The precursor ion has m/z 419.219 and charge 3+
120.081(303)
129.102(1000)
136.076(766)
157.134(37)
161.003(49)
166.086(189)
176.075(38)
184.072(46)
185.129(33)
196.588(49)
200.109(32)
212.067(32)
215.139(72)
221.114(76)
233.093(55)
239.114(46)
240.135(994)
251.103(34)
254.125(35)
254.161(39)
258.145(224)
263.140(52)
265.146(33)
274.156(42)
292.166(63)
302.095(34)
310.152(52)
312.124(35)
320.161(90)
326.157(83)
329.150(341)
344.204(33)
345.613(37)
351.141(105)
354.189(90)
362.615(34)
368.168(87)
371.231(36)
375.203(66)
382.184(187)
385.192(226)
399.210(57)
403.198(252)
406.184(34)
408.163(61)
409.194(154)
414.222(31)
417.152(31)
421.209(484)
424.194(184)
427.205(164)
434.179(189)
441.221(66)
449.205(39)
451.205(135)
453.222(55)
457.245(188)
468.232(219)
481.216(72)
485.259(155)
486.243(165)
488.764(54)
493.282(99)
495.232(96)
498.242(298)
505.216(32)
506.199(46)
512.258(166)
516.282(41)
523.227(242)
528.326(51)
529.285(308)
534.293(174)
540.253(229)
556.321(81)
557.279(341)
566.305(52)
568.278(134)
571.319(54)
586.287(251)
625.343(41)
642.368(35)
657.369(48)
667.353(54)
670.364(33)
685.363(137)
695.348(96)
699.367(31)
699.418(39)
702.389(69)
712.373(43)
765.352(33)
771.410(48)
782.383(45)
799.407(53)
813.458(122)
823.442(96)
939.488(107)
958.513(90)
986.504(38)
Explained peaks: y1 +F at 166.086, y2 +Y at 329.150, y3 +K at 457.245, y4 +E at 586.287, y5 +I at 699.367, b3 +NNR at 385.192, b4 +T at 486.243, b5 +A at 557.279, b6 +I at 670.364, b7 +E at 799.407, y4-H2O at 568.278, b2-NH3 at 212.067, b3-NH3 at 368.168, b4-H2O at 468.232, b5-NH3 at 540.253, b7-NH3 at 782.383, a5 at 529.285, a6 at 642.368, a7 at 771.410, int IEK at 371.231, int EKY-H2O at 403.198, int EKY at 421.209, int IEKY at 534.293, imm(F) at 120.081, imm(Y) at 136.076
What it could be:
#1 NNRTAIEKYF (confidence 99%)
Monoisotopic mass: 1254.6357 Da; Matched intensity: 39%; Cleavages seen: 7 of 9; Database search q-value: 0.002; Source protein: Delta(12) fatty acid desaturase fat-2 (fat-2, G5EGA5); Protein positions: 154-163; Precursor neutral mass: 1254.635 Da; Residues the ladder does not order: N1-R3

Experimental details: The origin of the sample is Caenorhabditis elegans. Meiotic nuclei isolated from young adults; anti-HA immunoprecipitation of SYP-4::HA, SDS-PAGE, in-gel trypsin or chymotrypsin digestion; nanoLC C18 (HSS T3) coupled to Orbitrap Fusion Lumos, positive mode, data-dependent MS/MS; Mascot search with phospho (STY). Peptides were generated by digestion with chymotrypsin.